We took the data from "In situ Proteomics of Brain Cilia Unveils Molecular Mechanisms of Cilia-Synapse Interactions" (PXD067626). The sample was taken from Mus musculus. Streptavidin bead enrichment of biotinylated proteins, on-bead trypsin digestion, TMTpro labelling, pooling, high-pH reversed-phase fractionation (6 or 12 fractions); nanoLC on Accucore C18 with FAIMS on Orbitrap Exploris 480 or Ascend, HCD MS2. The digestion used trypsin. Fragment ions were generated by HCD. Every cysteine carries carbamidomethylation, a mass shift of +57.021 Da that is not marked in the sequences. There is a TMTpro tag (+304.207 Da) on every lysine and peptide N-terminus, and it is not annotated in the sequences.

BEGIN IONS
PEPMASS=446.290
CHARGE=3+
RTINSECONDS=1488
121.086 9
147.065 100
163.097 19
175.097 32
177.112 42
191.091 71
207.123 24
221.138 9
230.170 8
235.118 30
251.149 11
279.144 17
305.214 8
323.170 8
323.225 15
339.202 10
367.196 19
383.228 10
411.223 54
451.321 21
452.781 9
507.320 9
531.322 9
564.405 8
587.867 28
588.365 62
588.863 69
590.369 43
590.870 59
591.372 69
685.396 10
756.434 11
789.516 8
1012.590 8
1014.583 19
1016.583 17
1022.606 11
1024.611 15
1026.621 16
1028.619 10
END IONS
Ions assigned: 451.321: y1, 756.434: b5-NH3, 685.396: b4-NH3, 531.322: b2-NH3, 789.516: y5, 564.405: y2, 305.214: cleaved tag
Plausible peptides:
1. RSPGAIK: fairly high, 90%
PTMs: only the fixed ones
Theoretical neutral mass: 1335.8484 Da
Bonds covered: 3 of 6
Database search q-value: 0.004
Source protein: SH3-containing GRB2-like protein 3-interacting protein 1 (Sgip1, Q8VD37)
Protein positions: 159-165
Organism: Mus musculus
Observed mass: 1335.848 Da
Residues the ladder does not order: R1-S2, P3-A5